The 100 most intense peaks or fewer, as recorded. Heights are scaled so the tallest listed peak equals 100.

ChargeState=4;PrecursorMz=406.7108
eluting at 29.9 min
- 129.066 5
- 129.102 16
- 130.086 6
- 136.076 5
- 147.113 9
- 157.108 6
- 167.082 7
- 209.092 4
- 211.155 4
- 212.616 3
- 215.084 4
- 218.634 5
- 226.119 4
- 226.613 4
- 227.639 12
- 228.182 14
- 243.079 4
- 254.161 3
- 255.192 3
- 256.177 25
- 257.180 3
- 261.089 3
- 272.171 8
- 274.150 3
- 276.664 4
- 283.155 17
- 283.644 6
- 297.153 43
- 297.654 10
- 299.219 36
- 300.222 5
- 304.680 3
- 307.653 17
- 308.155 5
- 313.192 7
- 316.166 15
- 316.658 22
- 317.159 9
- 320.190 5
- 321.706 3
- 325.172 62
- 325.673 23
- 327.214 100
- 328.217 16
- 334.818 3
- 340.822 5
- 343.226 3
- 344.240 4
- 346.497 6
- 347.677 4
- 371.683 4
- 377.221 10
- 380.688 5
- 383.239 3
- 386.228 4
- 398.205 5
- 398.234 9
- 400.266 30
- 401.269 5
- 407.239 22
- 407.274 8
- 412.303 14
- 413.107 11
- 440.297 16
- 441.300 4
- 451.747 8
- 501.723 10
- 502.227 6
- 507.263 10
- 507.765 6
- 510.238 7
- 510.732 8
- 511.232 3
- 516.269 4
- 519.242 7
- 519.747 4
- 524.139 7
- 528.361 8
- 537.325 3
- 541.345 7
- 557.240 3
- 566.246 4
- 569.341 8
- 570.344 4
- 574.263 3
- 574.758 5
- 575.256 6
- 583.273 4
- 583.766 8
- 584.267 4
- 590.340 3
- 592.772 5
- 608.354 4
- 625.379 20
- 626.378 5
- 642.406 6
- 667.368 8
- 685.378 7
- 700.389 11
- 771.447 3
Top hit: RVALEEMENKPRK + an aluminium ion in place of three protons (+23.958 Da) (site open) (90%)
Precursor neutral mass: 1622.814 Da
Peak labels: 147.113 y1, 400.266 y3, 528.361 y4, 642.406 y5, 321.706 y5²⁺, 771.447 y6, 386.228 y6²⁺, 451.747 y7²⁺, 516.269 y8²⁺, 592.772 y9²⁺, 256.177 b2, 327.214 b3, 440.297 b4, 297.153 b5²⁺, 129.102 y1-H2O, 130.086 y1-NH3, 383.239 y3-NH3, 625.379 y5-NH3, 313.192 y5-NH3²⁺, 377.221 y6-H2O²⁺, 507.263 y8-H2O²⁺, 583.766 y9-H2O²⁺, 228.182 a2, 299.219 a3, 412.303 a4, 243.079 internal-EM-H2O, 254.161 internal-PR, 261.089 internal-EM, 257.180 b2 iso1, 297.654 b5²⁺ iso1, 300.222 a3 iso1, 328.217 b3 iso1, 401.269 y3 iso1, 441.300 b4 iso1, 507.765 y8-H2O²⁺ iso1, 584.267 y9-H2O²⁺ iso1, 626.378 y5-NH3 iso1

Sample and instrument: Protease for the digest: trypsin. Instrument used: Orbitrap Exploris 480. Fragmentation used: HCD.